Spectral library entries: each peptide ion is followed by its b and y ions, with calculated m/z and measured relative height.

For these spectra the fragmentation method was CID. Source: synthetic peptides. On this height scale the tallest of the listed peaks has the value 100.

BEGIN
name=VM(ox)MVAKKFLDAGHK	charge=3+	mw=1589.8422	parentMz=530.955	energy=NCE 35
171.100;1 y3²⁺
247.111;18 b2
284.172;2 y2
338.680;1 b6²⁺
341.193;2 y3
378.152;10 b3
394.208;15 y7²⁺
402.727;10 b7²⁺
412.230;19 y4
458.256;11 y8²⁺
476.261;10 b8²⁺
477.220;18 b4
522.303;35 y9²⁺
548.257;13 b5
557.822;9 y10²⁺
590.317;26 b10²⁺
607.356;22 y11²⁺
625.835;8 b11²⁺
640.341;14 y6
654.346;8 b12²⁺
672.876;100 y12²⁺
676.352;11 b6
722.876;57 b13²⁺
746.394;25 y13²⁺
787.410;13 y7
804.447;5 b7
915.505;6 y8
END

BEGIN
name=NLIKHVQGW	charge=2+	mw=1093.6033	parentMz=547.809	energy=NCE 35
205.097;38 y1
228.134;38 b2
262.119;32 y2
303.690;2 b5²⁺
313.656;5 y5²⁺
341.218;50 b3
353.224;3 b6²⁺
390.177;18 y3
417.253;32 b7²⁺
434.245;53 y7²⁺
445.764;37 b8²⁺
469.313;8 b4
489.246;13 y4
490.787;28 y8²⁺
606.372;18 b5
626.305;28 y5
705.441;53 b6
754.399;100 y6
833.499;42 b7
867.484;100 y7
890.521;18 b8
END

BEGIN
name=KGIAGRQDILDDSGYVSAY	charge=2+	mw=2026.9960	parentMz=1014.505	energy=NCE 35
340.150;1 y3
370.245;1 b4
439.219;2 y4
470.272;1 b9²⁺
526.814;2 b10²⁺
583.367;3 b6
584.328;4 b11²⁺
641.841;5 b12²⁺
659.304;2 y6
685.357;2 b13²⁺
711.426;5 b7
713.868;5 b14²⁺
746.336;9 y7
795.400;48 b15²⁺
826.453;37 b8
829.886;2 y15²⁺
844.934;100 b16²⁺
861.362;9 y8
865.405;5 y16²⁺
888.450;37 b17²⁺
923.968;91 b18²⁺
939.537;22 b9
950.458;8 y18²⁺
976.389;2 y9
1052.621;23 b10
1089.474;4 y10
1167.648;62 b11
1202.558;5 y11
1282.675;61 b12
1369.707;8 b13
1426.729;6 b14
1589.792;7 b15
1658.766;5 y15
1688.860;3 b16
1729.803;3 y16
1842.887;1 y17
1899.908;3 y18
END

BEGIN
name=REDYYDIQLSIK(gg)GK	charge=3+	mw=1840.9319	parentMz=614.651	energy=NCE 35
201.093;2 b3²⁺
204.134;7 y2
323.698;1 y5²⁺
380.240;10 y6²⁺
401.178;3 b3
421.669;8 b6²⁺
444.269;12 y7²⁺
446.272;30 y3
478.211;37 b7²⁺
500.811;20 y8²⁺
542.241;24 b8²⁺
558.325;3 y9²⁺
559.356;35 y4
564.241;9 b4
598.783;40 b9²⁺
642.299;13 b10²⁺
646.388;100 y5
721.388;3 y11²⁺
727.305;12 b5
759.472;65 y6
819.910;13 b12²⁺
842.332;86 b6
843.423;30 y13²⁺
848.420;3 b13²⁺
887.531;22 y7
955.416;29 b7
1083.474;30 b8
1196.558;5 b9
1283.590;2 b10
1396.674;1 b11
END

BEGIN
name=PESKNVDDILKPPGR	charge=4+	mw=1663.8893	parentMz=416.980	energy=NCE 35
165.100;2 y3²⁺
175.119;15 y1
185.452;11 y5³⁺
213.627;85 y4²⁺
221.618;2 b4²⁺
223.147;2 y6³⁺
227.103;16 b2
232.140;3 y2
260.841;4 y7³⁺
277.674;7 y5²⁺
278.640;5 b5²⁺
299.184;1 y8³⁺
314.135;8 b3
328.174;6 b6²⁺
329.193;64 y3
334.216;5 y6²⁺
337.526;5 y9³⁺
370.549;11 y10³⁺
385.688;21 b7²⁺
390.758;29 y7²⁺
408.563;33 y11³⁺
426.246;100 y4
442.230;12 b4
443.201;28 b8²⁺
446.242;49 b12³⁺
448.272;25 y8²⁺
451.261;3 y12³⁺
478.593;5 b13³⁺
480.272;41 y13³⁺
497.600;11 b14³⁺
499.743;45 b9²⁺
505.785;39 y9²⁺
523.286;31 y14³⁺
554.341;10 y5
555.319;20 y10²⁺
556.273;30 b5
612.341;10 y11²⁺
620.333;18 b11²⁺
655.341;2 b6
667.425;4 y6
676.388;2 y12²⁺
719.904;4 y13²⁺
770.368;3 b7
885.395;6 b8
998.479;9 b9
1111.563;13 b10
END

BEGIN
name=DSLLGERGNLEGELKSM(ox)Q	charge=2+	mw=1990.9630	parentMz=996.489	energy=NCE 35
381.144;9 y3
509.239;13 y4
622.323;17 y5
685.831;9 b13²⁺
689.343;9 y12²⁺
742.373;4 b14²⁺
771.400;9 b7
782.375;9 y14²⁺
808.387;30 y7
828.421;4 b8
838.917;13 y15²⁺
849.936;39 b16²⁺
895.459;4 y16²⁺
923.454;57 b17²⁺
937.430;13 y8
938.975;100 y17²⁺
942.464;22 b9
1050.514;4 y9
1055.548;22 b10
1184.591;65 b11
1221.578;4 y11
1241.612;9 b12
1370.655;57 b13
1377.679;4 y12
1483.739;57 b14
1563.743;9 y14
1611.834;39 b15
END